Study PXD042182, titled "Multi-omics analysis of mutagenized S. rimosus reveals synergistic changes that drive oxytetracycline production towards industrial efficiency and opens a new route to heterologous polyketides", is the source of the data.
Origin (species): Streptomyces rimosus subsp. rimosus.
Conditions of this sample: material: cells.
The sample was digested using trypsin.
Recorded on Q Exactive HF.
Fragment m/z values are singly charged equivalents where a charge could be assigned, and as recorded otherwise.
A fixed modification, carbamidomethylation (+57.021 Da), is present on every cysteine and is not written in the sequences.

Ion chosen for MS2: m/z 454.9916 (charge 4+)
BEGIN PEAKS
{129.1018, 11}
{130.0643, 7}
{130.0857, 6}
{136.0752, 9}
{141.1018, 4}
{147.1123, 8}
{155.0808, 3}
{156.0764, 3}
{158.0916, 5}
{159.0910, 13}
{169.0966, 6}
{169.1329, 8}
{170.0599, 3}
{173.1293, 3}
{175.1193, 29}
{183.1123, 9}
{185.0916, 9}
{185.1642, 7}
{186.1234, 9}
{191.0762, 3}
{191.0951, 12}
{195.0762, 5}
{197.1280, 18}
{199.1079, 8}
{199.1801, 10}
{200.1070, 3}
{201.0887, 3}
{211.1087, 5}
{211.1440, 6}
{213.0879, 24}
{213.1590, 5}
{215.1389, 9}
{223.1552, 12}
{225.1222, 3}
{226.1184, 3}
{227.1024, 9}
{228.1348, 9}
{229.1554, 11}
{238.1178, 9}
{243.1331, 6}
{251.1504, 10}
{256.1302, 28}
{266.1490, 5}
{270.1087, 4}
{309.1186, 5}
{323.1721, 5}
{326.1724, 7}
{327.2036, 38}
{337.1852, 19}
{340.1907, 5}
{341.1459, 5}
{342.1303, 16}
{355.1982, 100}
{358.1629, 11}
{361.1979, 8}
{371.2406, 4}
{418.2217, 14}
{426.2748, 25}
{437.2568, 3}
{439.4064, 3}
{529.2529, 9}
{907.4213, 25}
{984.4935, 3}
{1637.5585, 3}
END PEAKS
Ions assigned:
y(1)	175.1193
y(2)	361.1979
y(3)	418.2217
b(2)	228.1348
b(3)	327.2036
y(1)-NH3	158.0916
y(4)-NH3	529.2529
b(2)-NH3	211.1087
imm W	159.0910
Interpretation: LNVLHLHLTDDQGWR, highly likely
PTMs: none
Matched intensity: 19%
Bonds covered: 5 of 14
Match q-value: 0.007
Protein match: beta-N-acetylhexosaminidase (exo I2, A0ABY3Z5X8)
Residues whose order the peaks leave open: L1-N2, L4-Q12